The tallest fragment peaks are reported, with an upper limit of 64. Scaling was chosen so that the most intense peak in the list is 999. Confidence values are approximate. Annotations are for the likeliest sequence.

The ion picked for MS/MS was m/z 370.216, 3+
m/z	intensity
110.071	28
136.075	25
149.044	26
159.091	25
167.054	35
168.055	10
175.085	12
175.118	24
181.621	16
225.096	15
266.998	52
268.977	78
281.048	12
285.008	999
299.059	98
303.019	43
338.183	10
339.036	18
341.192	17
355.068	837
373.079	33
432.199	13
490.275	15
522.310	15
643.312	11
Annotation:
175.118: y1 +R
522.310: y4 +PHL
490.275: b4
110.071: H immonium
136.075: Y immonium
Peptide candidates:
1. GRYIPPHLR (0.90)
Mods: none
Molecular formula: C51H81N17O11
Theoretical neutral mass: 1107.6301 Da
Share of listed intensity explained: 4%
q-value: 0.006
Neutral mass: 1107.626 Da

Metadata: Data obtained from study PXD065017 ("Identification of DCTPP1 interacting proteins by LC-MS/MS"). organism=Homo sapiens. Sample details: strain: HTR-8/SVneo; material: cell lysate; treatment: anti-HA immunoprecipitation; extract: anti-HA immunoprecipitate, in-gel tryptic digest. Peptides were produced with trypsin as the protease. Analysis was carried out on Orbitrap Eclipse. Fragment peaks have been charge-reduced to 1+ wherever their charge could be determined.